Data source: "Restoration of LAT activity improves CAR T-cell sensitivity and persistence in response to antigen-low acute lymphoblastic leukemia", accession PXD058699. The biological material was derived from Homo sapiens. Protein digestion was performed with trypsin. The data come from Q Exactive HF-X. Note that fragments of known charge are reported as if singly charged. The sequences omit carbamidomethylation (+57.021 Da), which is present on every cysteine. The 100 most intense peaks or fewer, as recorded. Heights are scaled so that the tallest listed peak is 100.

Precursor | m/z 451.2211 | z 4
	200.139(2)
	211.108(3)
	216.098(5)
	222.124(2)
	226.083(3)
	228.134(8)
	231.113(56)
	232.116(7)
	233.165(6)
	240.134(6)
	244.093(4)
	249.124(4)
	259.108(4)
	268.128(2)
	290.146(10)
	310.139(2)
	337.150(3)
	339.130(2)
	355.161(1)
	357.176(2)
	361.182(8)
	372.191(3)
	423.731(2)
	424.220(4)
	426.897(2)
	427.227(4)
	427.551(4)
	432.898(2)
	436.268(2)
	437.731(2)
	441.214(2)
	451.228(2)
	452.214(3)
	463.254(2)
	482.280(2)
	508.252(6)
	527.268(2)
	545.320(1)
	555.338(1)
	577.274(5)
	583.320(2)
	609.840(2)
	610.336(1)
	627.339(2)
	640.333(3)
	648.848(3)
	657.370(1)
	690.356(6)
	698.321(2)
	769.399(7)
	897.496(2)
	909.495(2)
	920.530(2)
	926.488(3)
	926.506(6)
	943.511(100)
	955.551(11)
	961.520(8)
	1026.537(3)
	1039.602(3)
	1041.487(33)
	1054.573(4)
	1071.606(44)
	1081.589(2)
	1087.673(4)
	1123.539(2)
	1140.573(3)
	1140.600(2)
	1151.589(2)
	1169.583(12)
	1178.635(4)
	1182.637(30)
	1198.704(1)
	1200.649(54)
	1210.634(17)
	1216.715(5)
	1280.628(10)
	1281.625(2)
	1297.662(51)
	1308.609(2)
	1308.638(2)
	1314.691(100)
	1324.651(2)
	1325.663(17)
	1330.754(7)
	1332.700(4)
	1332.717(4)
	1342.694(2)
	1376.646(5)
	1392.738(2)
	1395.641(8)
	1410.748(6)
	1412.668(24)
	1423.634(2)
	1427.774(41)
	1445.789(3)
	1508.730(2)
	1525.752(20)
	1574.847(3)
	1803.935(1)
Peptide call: EFLNEKPRLS(ph)FADR - 0.99
Chemical formula: C77H121N22O26P
Calculated monoisotopic mass: 1800.8560 Da
Precursor mass error: -0.4 ppm
Intensity explained: 57%
Backbone bonds with an ion: 7 of 13
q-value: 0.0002
Source protein: Protein kinase C theta type (PRKCQ, Q04759)
Species: Homo sapiens
Assigned peaks:
200.139 internal LN-CO
216.098 internal NE-CO
226.083 internal NE-H2O
228.134 internal LN
244.093 internal NE
249.124 a2+
259.108 b2-H2O+
290.146 y2+
357.176 internal LNE
361.182 y3+
372.191 b3-H2O+
423.731 y7-H3PO4++
508.252 y4+
577.274 y5-H3PO4+
690.356 y6-H3PO4+
698.321 y11-NH3++
943.511 y8-H3PO4+
1041.487 y8+
1071.606 y9-H3PO4+
1169.583 y9+
1200.649 y10-H3PO4+
1314.691 y11-H3PO4+
1395.641 y11-NH3+
1412.668 y11+
1427.774 y12-H3PO4+
1508.730 y12-NH3+
1525.752 y12+
1574.847 y13-H3PO4+